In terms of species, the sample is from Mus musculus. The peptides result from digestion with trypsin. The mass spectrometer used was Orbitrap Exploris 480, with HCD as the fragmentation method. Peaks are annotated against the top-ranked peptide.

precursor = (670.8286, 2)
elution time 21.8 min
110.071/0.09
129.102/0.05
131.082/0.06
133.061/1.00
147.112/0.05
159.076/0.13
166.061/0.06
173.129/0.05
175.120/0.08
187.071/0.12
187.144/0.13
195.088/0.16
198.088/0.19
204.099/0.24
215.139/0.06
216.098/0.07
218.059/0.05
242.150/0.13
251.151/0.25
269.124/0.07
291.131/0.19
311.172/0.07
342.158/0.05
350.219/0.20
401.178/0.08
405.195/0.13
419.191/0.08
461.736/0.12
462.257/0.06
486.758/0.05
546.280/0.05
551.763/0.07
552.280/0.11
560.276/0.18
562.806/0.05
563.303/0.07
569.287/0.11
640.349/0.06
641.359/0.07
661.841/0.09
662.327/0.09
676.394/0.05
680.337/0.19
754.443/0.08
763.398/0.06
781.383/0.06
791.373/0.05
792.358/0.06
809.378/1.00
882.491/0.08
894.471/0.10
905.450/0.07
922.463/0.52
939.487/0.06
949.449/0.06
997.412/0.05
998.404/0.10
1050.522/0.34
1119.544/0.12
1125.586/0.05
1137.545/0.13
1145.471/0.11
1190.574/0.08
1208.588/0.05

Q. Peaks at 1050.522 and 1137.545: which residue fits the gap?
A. The gap equals 87.023 and corresponds to serine (S), which has a residue mass of 87.032.

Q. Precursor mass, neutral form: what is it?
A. 1339.643 Da, obtained as 2 × (m/z − 1.00728).

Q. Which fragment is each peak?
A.
y1 +N 133.06
y2 +A 204.10
y3 +S 291.13
y4 +Q 419.19
b2 +IH 251.15
b3 +V 350.22
b5 +SD 552.28
b6 +Q 680.34
b7 +E 809.38
b7^2+ 405.20
b8 +L 922.46
b8^2+ 461.74
b9 +Q 1050.52
b10 +S 1137.55
b10^2+ 569.29
b11 +A 1208.59
y2-17 187.07
y4-18 401.18
b6-18 662.33
b7-18 791.37
b7-17 792.36
b10-18 1119.54
b10-18^2+ 560.28
b11-18 1190.57
a7 781.38
a8 894.47
internal SA-28 131.08
internal SA 159.08
internal QS-18 198.09
internal QS 216.10
internal LQ 242.15
H immonium 110.07

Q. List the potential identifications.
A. IHVSDQELQSAN
Probability: 0.99
Other contenders: none